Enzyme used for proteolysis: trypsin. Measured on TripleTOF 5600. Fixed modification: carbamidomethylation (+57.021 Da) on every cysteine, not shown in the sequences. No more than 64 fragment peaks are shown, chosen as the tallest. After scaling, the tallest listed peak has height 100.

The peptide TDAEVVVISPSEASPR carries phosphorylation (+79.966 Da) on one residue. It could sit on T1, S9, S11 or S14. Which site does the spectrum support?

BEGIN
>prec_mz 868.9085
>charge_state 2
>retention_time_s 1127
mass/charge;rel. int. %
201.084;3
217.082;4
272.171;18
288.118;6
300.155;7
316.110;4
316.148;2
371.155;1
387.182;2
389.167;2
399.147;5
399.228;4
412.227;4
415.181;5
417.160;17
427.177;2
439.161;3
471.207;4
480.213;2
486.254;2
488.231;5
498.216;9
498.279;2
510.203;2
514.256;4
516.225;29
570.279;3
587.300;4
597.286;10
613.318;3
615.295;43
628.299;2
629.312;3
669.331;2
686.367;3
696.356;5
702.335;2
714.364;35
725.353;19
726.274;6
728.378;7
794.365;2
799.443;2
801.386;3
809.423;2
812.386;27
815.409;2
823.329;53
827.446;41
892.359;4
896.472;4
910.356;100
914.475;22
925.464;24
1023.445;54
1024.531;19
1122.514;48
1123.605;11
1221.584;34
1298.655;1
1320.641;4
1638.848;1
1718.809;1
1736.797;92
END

The evidence from y3 at 439.161, y4 at 510.203 and b13 at 1298.655 fits S14 and not S11. When tested against y6 at 726.274, y7 at 823.329 and b9 at 914.475, the placement at S14 holds and the placement at S9 does not. With the modification on S14 there is a fit to y7 at 823.329, y8 at 910.356 and y9 at 1023.445; with it on T1 there is not. The peptide is TDAEVVVISPSEAS(ph)PR; the site is S14.

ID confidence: very strong
Explained peaks:
ion	m/z
y8	910.356
prec	1736.797
y9	1023.445
y7	823.329
y10	1122.514
b6	615.295
b8	827.446
b7	714.364
y11	1221.584
b5	516.225
y8-H3PO4	812.386
y9-H3PO4	925.464
b9	914.475
y13 2+	725.353
y10-H3PO4	1024.531
y2	272.171
b4	417.160
y11-H3PO4	1123.605
b6-H2O	597.286
b5-H2O	498.216
int AEV	300.155
y6	726.274
b3	288.118
int DAEV	415.181
b4-H2O	399.147
b7-H2O	696.356
a5	488.231
y8-H2O	892.359
b2	217.082
y12	1320.641
a6	587.300
int DAE	316.110
y4-H3PO4	412.227
b9-H2O	896.472
y3	439.161
int AE	201.084
a7	686.367
b8-H2O	809.423
y4	510.203
y6-H3PO4	628.299
a4	389.167
b13	1298.655